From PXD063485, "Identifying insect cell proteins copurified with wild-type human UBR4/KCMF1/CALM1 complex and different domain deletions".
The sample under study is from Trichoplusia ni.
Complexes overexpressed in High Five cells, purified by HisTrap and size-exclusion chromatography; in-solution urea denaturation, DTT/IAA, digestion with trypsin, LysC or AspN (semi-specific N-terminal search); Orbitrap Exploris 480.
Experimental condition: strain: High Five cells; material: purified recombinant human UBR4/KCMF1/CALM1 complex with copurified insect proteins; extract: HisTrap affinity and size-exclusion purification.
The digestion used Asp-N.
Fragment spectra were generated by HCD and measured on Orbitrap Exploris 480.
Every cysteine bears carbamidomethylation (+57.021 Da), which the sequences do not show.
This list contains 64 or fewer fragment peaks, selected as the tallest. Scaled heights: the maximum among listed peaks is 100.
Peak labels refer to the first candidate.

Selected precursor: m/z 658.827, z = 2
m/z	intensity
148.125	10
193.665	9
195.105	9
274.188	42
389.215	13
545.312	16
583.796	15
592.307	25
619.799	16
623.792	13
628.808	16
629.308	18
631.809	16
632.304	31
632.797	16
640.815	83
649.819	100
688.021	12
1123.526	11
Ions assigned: [(274.19, "y(2)"), (389.22, "y(3)"), (545.31, "y(4)"), (592.31, "y(9)-18^2+"), (649.82, "precursor-18^2+")]
Match: DNRDRDRDVR
Assignment confidence: highly likely
Modified residues: none
Chemical formula: C49H85N23O20
Theoretical neutral mass: 1315.6341 Da
Protein: Protein PRRC2C-like (LOC113493000, A0A7E5VE28)
Location: 445-454
Organism: Trichoplusia ni